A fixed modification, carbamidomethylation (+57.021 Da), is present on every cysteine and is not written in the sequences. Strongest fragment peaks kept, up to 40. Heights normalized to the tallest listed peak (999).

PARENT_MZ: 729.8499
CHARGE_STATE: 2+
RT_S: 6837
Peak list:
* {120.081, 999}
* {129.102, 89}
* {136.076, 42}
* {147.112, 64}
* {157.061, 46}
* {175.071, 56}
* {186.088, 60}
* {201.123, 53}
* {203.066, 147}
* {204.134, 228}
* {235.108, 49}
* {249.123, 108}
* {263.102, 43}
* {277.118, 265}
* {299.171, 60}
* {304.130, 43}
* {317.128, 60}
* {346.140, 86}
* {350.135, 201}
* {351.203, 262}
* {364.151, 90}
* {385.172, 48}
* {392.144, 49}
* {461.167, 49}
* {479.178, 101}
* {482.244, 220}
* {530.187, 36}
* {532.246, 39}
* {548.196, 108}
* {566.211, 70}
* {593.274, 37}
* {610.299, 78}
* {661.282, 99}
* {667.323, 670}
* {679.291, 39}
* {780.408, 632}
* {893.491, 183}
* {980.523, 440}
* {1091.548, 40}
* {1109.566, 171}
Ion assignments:
147.112 y1 +K
204.134 y2 +G
351.203 y3 +F
482.244 y4 +M
610.299 y5 +Q
667.323 y6 +G
780.408 y7 +L
893.491 y8 +I
980.523 y9 +S
1109.566 y10 +E
203.066 b2 +SD
350.135 b3 +F
479.178 b4 +E
566.211 b5 +S
679.291 b6 +I
129.102 y1-H2O
593.274 y5-NH3
1091.548 y10-H2O
461.167 b4-H2O
548.196 b5-H2O
661.282 b6-H2O
175.071 a2
186.088 GQ internal
201.123 SI internal
235.108 DF-CO internal
249.123 FE-CO internal
263.102 DF internal
277.118 FE internal
299.171 LGQ internal
317.128 GQM internal
346.140 FES-H2O internal
364.151 FES internal
392.144 DFE internal
120.081 Imm-F
Assignment: SDFESILGQMFGK, probability 99%
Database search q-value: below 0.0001; Observed mass: 1457.685 Da; Order taken from the database: S1-D2

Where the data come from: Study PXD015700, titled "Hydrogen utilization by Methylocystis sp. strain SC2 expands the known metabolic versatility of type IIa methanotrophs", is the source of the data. Material from Methylocystis hydrogenophila was analysed. Experimental condition: strain: SC2; material: cells. The digest was prepared with trypsin. Tandem mass spectra were obtained on Q Exactive.